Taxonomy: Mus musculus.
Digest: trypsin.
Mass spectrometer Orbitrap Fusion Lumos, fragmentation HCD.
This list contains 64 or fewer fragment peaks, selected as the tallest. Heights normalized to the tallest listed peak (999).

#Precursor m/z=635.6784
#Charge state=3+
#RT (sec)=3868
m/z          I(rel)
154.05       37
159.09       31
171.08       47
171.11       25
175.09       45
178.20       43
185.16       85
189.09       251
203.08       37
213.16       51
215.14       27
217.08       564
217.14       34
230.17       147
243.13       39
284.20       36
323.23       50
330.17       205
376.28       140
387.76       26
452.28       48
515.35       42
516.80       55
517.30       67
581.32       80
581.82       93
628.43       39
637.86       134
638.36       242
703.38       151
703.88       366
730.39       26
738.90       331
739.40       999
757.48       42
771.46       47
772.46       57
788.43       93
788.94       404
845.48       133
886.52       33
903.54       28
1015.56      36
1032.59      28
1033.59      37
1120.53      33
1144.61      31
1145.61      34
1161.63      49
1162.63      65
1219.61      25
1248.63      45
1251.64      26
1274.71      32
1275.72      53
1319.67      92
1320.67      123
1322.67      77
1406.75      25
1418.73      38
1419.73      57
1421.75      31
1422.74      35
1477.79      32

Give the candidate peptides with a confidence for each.
1) SELVAMLEEEELRK[+229.1629] [near certain]

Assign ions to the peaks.
y_1 376.28, y_3^2+ 323.23, y_4^2+ 387.76, y_5 903.54, y_5^2+ 452.28, y_6 1032.59, y_6^2+ 516.80, y_7 1161.63, y_7^2+ 581.32, y_8 1274.71, y_8^2+ 637.86, y_9^2+ 703.38, y_10^2+ 738.90, y_11^2+ 788.43, b_2 217.08, b_3 330.17, y_2-NH3 515.35, y_3-NH3 628.43, y_4-NH3 757.48, y_5-NH3 886.52, y_6-NH3 1015.56, y_7-NH3 1144.61, a_2 189.09, internal LVA 284.20, intact tag 230.17, y_6^2+ isotope 517.30, y_7^2+ isotope 581.82, y_7-NH3 isotope 1145.61, y_7 isotope 1162.63

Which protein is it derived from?
ADP-ribosylation factor-like protein 1 (Arl1, P61211), residues 105 to 118.

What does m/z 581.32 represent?
m/z: 581.32 | Ion: y_7^2+ | Description: the last 7 residues (EEEELRK), charge 2+

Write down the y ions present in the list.
y1, y3, y4, y5, y6, y7, y8, y9, y10 and y11.

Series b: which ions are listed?
b2 and b3.